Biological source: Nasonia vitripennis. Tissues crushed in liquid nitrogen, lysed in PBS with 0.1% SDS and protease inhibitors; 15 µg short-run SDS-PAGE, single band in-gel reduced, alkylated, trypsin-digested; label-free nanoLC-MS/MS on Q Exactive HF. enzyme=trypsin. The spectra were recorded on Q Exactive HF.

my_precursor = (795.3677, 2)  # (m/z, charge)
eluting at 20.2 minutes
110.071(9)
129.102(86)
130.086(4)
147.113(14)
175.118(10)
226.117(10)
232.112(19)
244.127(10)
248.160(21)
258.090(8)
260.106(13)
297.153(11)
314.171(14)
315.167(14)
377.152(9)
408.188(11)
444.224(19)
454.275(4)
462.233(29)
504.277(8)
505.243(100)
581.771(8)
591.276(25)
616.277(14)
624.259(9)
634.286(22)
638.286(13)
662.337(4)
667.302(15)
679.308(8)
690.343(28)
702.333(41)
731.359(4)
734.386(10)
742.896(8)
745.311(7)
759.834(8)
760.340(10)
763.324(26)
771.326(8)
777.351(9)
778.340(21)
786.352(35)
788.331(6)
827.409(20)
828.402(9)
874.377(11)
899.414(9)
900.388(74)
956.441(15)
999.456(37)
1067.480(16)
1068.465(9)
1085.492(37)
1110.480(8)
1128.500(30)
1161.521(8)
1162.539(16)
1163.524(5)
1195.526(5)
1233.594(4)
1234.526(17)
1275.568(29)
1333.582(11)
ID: ADKFEVHEEPC[Carbamidomethyl]TK
Chance of being right: 99%
Other contenders: n/a
PTMs: carbamidomethylation on C11 | Elemental formula: C68H104N18O24S | Calculated monoisotopic mass: 1588.7192 Da | Mass error: +1.1 ppm | Bonds covered: 11 of 12 | Order taken from the database: A1-D2
Annotated peaks:
147.113  y1+
248.160  y2+
408.188  y3+
505.243  y4+
634.286  y5+
763.324  y6+
900.388  y7+
999.456  y8+
1128.500  y9+
1275.568  y10+
638.286  y10++
702.333  y11++
315.167  b3+
462.233  b4+
591.276  b5+
690.343  b6+
827.409  b7+
956.441  b8+
1085.492  b9+
129.102  y1-H2O+
130.086  y1-NH3+
616.277  y5-H2O+
745.311  y6-H2O+
1110.480  y9-H2O+
297.153  b3-H2O+
444.224  b4-H2O+
1067.480  b9-H2O+
1068.465  b9-NH3+
786.352  prec-H2O++
244.127  internal DK
258.090  internal PC[Carbamidomethyl]
504.277  internal KFEV
110.071  imm H